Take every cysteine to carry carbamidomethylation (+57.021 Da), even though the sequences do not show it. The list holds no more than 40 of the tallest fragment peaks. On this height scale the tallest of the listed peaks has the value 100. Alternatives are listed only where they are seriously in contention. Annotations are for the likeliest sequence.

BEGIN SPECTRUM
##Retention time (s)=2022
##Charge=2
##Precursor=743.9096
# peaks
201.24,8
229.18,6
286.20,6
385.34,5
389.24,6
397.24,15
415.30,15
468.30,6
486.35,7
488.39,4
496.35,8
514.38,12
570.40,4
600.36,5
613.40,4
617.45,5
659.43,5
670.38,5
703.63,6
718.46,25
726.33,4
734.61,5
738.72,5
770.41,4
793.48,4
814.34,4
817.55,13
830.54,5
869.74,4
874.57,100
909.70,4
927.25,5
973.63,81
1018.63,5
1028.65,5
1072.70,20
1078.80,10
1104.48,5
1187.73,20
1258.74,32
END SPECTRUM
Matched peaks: y3 (389.24); y4 (488.39); y5 (617.45); y6 (718.46); y7 (817.55); y8 (874.57); y9 (973.63); y10 (1072.70); y11 (1187.73); y12 (1258.74); b2 (229.18); b4 (415.30); b5 (514.38); b6 (613.40); b7 (670.38); y5-NH3 (600.36); b4-H2O (397.24); b5-H2O (496.35); a2 (201.24); a5 (486.35)
Putative IDs:
1) EVADVVGVTEVTIR | very strong
Chemical formula: C64H111N17O23
Monoisotopic mass: 1485.8039 Da
Intensity explained: 79%
Neutral mass: 1485.805 Da
Order not fixed by the main ion series: E1-V2, T12-R14

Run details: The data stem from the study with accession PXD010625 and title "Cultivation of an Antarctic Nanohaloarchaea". Experimental condition: run type: fraction series; organism: Candidatus Nanohaloarchaeum antarcticus with Halorubrum lacusprofundi (enrichment co-culture); material: cells (whole cell protein extract); extract: SDS-PAGE gel slice, in-gel trypsin digest; fraction: gel slice 52-95 kDa. Enzymatic digestion was performed using trypsin. The peptides were measured on Orbitrap Fusion Lumos. Fragment m/z values are accurate only to about 0.5.